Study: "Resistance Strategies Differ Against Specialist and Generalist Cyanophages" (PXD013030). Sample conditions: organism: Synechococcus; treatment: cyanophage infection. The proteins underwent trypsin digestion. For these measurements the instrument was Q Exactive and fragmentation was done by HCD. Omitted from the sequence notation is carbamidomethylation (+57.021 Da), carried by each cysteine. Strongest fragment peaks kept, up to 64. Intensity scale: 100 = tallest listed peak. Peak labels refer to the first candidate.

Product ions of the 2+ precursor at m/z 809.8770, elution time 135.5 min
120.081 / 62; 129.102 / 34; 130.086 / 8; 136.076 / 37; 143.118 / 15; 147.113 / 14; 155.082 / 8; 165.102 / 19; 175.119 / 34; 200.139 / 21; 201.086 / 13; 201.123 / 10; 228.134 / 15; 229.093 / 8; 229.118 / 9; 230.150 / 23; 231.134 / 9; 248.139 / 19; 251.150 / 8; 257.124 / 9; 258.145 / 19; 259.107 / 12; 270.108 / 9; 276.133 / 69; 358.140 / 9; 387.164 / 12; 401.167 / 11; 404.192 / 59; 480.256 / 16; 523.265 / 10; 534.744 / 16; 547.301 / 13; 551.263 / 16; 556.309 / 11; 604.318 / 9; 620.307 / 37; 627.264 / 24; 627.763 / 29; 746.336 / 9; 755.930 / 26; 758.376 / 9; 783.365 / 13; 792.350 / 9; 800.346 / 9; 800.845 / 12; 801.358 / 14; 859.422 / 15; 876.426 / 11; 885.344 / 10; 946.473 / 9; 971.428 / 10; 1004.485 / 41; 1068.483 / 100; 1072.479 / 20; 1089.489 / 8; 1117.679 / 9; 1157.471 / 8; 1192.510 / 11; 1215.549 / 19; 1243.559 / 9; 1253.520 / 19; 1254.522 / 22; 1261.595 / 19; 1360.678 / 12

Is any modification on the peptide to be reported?
Yes, this peptide has oxidation on M11.

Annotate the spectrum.
120.08 imm F, 129.10 y1-H2O, 130.09 y1-NH3, 136.08 imm Y, 147.11 y1, 155.08 internal-PG, 248.14 a2, 257.12 internal-QQ, 258.15 y3-NH3, 259.11 b2-NH3, 276.13 b2, 387.16 b3-NH3, 404.19 b3, 523.27 a4, 534.74 y10++, 551.26 b4, 556.31 y6-CH4SO, 620.31 y6, 783.37 y7, 801.36 precursor-NH3++, 971.43 y9, 1004.49 y10-CH4SO, 1068.48 y10, 1215.55 y11

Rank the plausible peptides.
1. FQQFPGMYPTM[Oxidation]AGK (confidence 99%)

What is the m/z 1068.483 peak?
m/z 1068.483 represents y10, namely the last 10 residues (PGMYPTMAGK), charge 1+.